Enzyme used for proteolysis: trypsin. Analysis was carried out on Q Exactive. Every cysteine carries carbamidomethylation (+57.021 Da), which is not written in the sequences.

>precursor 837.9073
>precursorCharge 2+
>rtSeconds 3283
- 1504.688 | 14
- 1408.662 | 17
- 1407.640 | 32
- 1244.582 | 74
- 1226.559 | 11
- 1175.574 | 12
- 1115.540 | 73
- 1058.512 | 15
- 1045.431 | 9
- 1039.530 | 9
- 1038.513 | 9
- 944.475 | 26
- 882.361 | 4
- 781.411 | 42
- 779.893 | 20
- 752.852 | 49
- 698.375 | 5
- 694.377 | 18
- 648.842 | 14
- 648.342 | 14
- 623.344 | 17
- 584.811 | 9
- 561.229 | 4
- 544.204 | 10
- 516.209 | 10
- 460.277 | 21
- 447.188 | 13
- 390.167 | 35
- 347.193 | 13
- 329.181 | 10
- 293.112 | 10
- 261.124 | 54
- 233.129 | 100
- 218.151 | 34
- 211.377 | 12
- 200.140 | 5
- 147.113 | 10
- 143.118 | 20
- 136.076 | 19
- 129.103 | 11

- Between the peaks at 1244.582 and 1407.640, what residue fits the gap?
  The two peaks differ by 163.058; this matches tyrosine (Y), residue mass 163.063.

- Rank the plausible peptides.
  GIPYEGNYSAYLEAK
Certainty: very high
Other contenders: none in contention

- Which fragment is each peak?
  y1-H2O at 129.103, imm(Y) at 136.076, a2 at 143.118, y1 at 147.113, y2-H2O at 200.140, y2 at 218.151, int(PY-CO) at 233.129, int(PY) at 261.124, int(YE) at 293.112, y3-H2O at 329.181, y3 at 347.193, int(PYE) at 390.167, int(PYEG) at 447.188, y4 at 460.277, int(PYEGN) at 561.229, y5 at 623.344, y6 at 694.377, y13++ at 752.852, y7 at 781.411, y8 at 944.475, y9 at 1058.512, y10 at 1115.540, y11 at 1244.582, y12 at 1407.640, y13 at 1504.688

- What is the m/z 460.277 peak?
  The m/z 460.277 peak is y4, meaning the last 4 residues (LEAK), charge 1+.